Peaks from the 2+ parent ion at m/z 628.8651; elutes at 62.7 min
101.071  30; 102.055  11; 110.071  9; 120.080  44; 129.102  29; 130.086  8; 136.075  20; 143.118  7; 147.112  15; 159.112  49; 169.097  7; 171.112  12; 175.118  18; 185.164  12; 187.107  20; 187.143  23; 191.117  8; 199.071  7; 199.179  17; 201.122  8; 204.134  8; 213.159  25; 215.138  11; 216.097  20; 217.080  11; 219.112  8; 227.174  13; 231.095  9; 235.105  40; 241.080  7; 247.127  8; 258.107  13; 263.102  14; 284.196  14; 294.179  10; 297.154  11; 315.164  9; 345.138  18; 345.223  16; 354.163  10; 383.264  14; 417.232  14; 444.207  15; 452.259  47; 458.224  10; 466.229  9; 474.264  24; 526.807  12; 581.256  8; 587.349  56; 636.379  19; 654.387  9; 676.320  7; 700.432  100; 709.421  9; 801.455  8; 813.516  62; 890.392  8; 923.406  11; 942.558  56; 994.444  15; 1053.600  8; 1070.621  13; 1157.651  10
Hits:
#1 VSQEIIIEAVR (confidence 99%)
Modified residues: none
Elemental formula: C55H97N15O18
Intensity explained: 55%
Backbone bonds with an ion: 9 of 10
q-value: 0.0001
Peak labels:
ion	m/z
Q immonium	101.071
E immonium	102.055
internal-AV-CO	143.118
a(2)	159.112
b(2)-H2O	169.097
internal-AV	171.112
y(1)	175.118
b(2)	187.107
internal-II-CO	199.179
internal-SQ	216.097
internal-II	227.174
internal-QE	258.107
y(5)++	294.179
b(3)-H2O	297.154
b(3)	315.164
internal-SQE	345.138
y(3)	345.223
b(4)	444.207
internal-SQEI	458.224
y(4)	474.264
y(9)-H2O++	526.807
y(5)	587.349
y(6)	700.432
y(7)	813.516
y(8)	942.558
y(9)	1070.621
y(10)	1157.651

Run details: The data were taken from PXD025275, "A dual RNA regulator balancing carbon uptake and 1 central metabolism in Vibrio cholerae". The sample under study is from Vibrio cholerae O1 biovar El Tor str. N16961. Recorded for this sample: material: cell lysate immunoprecipitate; genotype: wild type with SPA-tagged vcdP over-expression plasmid; treatment: anti-FLAG pull-down; medium: LB; time: mid-log phase. Digest: trypsin. Data were collected with HCD fragmentation on Q Exactive Plus.